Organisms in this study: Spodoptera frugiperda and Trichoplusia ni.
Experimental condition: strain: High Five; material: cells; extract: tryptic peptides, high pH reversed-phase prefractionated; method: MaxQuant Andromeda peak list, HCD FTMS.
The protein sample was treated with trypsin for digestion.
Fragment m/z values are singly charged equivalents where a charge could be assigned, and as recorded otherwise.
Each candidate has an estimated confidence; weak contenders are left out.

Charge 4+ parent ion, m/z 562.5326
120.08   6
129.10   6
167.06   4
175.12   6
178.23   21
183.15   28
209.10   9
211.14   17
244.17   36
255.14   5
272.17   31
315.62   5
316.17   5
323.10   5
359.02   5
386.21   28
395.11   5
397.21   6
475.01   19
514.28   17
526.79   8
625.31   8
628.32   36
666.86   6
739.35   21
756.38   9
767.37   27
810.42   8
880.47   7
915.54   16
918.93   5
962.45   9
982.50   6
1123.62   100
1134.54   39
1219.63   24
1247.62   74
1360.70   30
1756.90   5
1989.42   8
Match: LPLADTSFHHQIMQNQNPR
Confidence in the match: confident, 99%
Lower-ranked matches: none in contention
PTMs: none
Molecular formula: C97H151N31O29S
Theoretical neutral mass: 2246.1015 Da
Explained intensity: 50%
Bonds covered: 11 of 18
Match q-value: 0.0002
Source protein: histone deacetylase (LOC113502044, A0A7E5WGG3)
Location: 39-57
Taxon: Trichoplusia ni
Neutral mass: 2246.101 Da
Fragment assignments: b11 = 1247.62, y5 = 628.32, y2 = 272.17, b12 = 1360.70, a2 = 183.15, y3 = 386.21, a11 = 1219.63, y6-NH3 = 739.35, b2 = 211.14, y4 = 514.28, y6 = 756.38, y16(2+) = 962.45, internal-PLAD = 397.21, F immonium = 120.08, y1 = 175.12, b9 = 982.50, y2-NH3 = 255.14